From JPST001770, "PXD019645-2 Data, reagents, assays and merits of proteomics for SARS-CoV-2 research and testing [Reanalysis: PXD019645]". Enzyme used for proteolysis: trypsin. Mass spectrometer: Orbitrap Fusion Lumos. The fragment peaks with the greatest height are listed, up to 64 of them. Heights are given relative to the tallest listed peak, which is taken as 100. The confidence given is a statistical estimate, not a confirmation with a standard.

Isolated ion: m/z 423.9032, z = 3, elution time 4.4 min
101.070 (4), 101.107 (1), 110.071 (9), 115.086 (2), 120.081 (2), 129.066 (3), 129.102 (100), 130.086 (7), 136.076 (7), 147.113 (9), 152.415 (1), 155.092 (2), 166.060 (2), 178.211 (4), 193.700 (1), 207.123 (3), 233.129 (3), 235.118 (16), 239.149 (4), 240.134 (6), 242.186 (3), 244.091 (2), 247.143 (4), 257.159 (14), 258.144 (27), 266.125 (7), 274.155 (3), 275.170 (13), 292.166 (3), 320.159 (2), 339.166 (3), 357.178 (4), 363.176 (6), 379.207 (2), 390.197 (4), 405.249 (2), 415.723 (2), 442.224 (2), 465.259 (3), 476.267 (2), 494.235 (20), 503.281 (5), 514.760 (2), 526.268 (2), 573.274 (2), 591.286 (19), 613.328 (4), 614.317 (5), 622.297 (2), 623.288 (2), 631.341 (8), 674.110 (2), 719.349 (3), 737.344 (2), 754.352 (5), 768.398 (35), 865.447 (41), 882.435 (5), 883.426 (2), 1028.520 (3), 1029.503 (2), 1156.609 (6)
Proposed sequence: IKYPHQLDQK
Chance of being right: 99%
Modifications: none
Calculated monoisotopic mass: 1268.6877 Da
Precursor error: +0.0 ppm
Explained intensity: 84%
Backbone bonds with an ion: 9 of 9
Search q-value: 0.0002
Observed mass: 1268.688 Da
Order not fixed by the main ion series: none
Annotated peaks:
mz,ion
129.102,y_1-H2O
865.447,y_7
768.398,y_6
258.144,y_2-NH3
494.235,internal HQLD
591.286,internal PHQLD
235.118,internal PH
257.159,y_2-H2O
275.170,y_2
110.071,immonium H
147.113,y_1
631.341,y_5
136.076,immonium Y
266.125,internal HQ
130.086,y_1-NH3
363.176,internal PHQ
1156.609,y_9
503.281,y_4
614.317,y_5-NH3
357.178,internal QLD
101.070,immonium Q
613.328,y_5-H2O
390.197,y_3
1028.520,y_8
292.166,internal KY
719.349,internal PHQLDQ
207.123,internal PH-CO
242.186,b_2
379.207,internal HQL
514.760,y_8(2+)
405.249,b_3
244.091,internal DQ
101.107,immonium K